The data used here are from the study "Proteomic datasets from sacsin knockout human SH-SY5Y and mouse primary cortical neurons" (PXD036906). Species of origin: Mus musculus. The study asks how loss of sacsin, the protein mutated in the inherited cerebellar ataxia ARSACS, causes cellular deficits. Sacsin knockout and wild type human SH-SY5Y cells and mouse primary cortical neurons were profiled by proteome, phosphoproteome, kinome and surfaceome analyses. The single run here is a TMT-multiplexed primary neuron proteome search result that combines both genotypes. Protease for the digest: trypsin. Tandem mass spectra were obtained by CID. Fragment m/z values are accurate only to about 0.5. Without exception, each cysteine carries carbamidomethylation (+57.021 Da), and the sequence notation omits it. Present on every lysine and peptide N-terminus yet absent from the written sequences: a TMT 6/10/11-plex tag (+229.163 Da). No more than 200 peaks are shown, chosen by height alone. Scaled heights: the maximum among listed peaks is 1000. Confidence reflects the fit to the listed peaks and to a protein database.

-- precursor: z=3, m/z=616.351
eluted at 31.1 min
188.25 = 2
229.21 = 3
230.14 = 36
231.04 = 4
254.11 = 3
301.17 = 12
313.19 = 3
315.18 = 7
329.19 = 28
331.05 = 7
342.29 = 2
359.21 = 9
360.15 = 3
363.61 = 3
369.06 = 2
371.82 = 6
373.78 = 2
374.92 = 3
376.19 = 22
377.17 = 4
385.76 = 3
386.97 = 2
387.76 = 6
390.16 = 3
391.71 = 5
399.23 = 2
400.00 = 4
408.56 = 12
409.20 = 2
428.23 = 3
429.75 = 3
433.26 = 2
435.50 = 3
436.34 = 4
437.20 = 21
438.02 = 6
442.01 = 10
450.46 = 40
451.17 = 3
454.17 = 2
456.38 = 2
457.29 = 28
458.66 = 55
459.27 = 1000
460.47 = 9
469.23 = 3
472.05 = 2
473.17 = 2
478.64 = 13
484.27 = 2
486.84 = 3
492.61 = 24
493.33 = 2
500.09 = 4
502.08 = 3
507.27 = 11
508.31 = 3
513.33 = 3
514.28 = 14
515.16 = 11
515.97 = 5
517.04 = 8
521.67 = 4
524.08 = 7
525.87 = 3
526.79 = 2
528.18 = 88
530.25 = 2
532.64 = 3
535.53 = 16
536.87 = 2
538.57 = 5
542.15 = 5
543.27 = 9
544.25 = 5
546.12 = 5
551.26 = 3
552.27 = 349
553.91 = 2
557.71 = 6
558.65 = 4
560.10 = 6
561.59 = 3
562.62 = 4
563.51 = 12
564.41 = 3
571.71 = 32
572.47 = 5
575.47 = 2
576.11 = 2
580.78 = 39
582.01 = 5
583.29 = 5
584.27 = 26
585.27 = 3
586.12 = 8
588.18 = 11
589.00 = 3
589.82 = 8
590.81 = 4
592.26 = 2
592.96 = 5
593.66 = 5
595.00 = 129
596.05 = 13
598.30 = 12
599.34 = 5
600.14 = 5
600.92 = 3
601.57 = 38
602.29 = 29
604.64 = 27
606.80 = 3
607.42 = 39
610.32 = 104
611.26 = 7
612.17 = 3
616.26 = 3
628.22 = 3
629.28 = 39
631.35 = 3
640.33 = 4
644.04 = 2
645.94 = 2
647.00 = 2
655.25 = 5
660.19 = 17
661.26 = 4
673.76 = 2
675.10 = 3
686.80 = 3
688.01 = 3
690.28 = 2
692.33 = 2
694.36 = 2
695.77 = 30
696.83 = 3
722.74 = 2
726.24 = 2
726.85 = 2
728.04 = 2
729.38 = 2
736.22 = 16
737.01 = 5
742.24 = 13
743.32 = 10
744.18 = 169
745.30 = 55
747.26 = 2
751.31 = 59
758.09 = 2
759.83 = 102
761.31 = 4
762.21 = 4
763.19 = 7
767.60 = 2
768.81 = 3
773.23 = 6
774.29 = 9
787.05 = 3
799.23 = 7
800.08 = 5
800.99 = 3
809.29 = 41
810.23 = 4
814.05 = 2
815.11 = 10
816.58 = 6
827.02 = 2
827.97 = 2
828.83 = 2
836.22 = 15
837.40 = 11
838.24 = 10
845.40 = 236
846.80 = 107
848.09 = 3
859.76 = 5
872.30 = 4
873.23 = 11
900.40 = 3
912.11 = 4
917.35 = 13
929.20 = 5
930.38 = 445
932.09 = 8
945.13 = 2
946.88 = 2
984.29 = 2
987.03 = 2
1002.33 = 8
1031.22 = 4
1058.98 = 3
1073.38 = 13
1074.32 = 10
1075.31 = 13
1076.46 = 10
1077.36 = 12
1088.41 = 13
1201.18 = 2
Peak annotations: 376.19 y1 +K; 459.27 y6++; 552.27 y8++ +AD; 695.77 y11++ +ATD; 759.83 y12++ +Q; 329.19 b1 +V; 457.29 b2 +Q; 528.18 b3 +A; 744.18 b5 +TD; 930.38 b7 +AD; 377.17 y1 isotope; 745.30 b5 isotope
Peptide matches:
1. VQATDADTGLNRK (confidence 0.99)
Modifications: only the fixed ones; Molecular formula: C72[13C]8H137N21[15N]2O26; Calculated mass: 1846.0314 Da; Intensity explained: 54%; Cleavages seen: 6 of 12; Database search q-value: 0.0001; Precursor neutral mass: 1846.031 Da